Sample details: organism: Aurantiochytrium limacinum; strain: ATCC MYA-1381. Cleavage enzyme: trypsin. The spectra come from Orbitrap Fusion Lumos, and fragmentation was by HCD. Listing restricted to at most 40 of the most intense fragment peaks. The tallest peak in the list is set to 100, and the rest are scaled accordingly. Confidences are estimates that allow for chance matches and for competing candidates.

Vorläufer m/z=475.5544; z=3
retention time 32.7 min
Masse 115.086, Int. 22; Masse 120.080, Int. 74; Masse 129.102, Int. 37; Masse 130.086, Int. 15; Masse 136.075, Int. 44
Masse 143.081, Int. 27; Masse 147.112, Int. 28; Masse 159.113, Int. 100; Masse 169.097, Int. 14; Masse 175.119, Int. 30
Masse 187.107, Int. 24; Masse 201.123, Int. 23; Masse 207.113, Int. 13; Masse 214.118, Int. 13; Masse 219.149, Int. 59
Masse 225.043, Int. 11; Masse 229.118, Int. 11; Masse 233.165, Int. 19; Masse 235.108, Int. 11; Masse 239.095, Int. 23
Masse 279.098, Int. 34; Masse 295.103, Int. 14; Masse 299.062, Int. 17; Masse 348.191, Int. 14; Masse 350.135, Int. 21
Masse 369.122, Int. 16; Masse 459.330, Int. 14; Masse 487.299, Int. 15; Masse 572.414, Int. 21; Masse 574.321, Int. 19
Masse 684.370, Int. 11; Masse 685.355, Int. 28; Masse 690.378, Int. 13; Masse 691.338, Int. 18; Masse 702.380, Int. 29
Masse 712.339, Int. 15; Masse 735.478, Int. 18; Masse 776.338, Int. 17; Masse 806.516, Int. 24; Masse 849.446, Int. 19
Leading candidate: SVYDALGSHM[+15.9949]SNK
How sure: 0.90
Bonds covered: 4 of 12
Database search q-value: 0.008
Observed mass: 1423.641 Da
Labelled peaks:
Masse 115.086, Int. 22 "unknown"; Masse 120.080, Int. 74 "unknown"; Masse 129.102, Int. 37 "y(1)-H2O"; Masse 130.086, Int. 15 "y(1)-NH3"; Masse 136.075, Int. 44 "Y immonium"
Masse 143.081, Int. 27 "unknown"; Masse 147.112, Int. 28 "y(1)"; Masse 159.113, Int. 100 "a(2)"; Masse 169.097, Int. 14 "b(2)-H2O"; Masse 175.119, Int. 30 "unknown"
Masse 187.107, Int. 24 "b(2)"; Masse 201.123, Int. 23 "unknown"; Masse 207.113, Int. 13 "unknown"; Masse 214.118, Int. 13 "unknown"; Masse 219.149, Int. 59 "unknown"
Masse 225.043, Int. 11 "unknown"; Masse 229.118, Int. 11 "unknown"; Masse 233.165, Int. 19 "unknown"; Masse 235.108, Int. 11 "unknown"; Masse 239.095, Int. 23 "unknown"
Masse 279.098, Int. 34 "unknown"; Masse 295.103, Int. 14 "unknown"; Masse 299.062, Int. 17 "unknown"; Masse 348.191, Int. 14 "y(3)"; Masse 350.135, Int. 21 "internal YDA"
Masse 369.122, Int. 16 "unknown"; Masse 459.330, Int. 14 "unknown"; Masse 487.299, Int. 15 "unknown"; Masse 572.414, Int. 21 "unknown"; Masse 574.321, Int. 19 "unknown"
Masse 684.370, Int. 11 "unknown"; Masse 685.355, Int. 28 "unknown"; Masse 690.378, Int. 13 "unknown"; Masse 691.338, Int. 18 "unknown"; Masse 702.380, Int. 29 "unknown"
Masse 712.339, Int. 15 "y(7)-CH4SO"; Masse 735.478, Int. 18 "unknown"; Masse 776.338, Int. 17 "y(7)"; Masse 806.516, Int. 24 "unknown"; Masse 849.446, Int. 19 "unknown"